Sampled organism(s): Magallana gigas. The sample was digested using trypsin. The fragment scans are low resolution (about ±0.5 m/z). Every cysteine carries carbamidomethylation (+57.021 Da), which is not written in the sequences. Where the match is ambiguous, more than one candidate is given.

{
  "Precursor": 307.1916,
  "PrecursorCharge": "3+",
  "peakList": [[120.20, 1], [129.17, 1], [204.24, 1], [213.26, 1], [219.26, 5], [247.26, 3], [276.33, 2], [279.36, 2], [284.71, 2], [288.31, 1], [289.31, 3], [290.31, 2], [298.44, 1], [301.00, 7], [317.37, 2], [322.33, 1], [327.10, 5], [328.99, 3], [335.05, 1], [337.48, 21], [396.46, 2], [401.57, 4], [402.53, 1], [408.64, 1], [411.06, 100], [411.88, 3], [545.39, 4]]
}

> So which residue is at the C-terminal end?
K = lysine.

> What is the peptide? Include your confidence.
VFKVEIGK
Confidence: 99%
Could also be: -

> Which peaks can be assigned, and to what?
- y7^2, 411.06
- y6^2, 337.48
- a2, 219.26
- y5, 545.39
- b2, 247.26

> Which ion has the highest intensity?
It is y7^2 at m/z 411.06: the last 7 residues (FKVEIGK), charge 2+.

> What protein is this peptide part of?
Sushi, von Willebrand factor type A, EGF and pentraxin domain-containing protein 1 (A0A8W8JQB4), residues 2415 to 2422.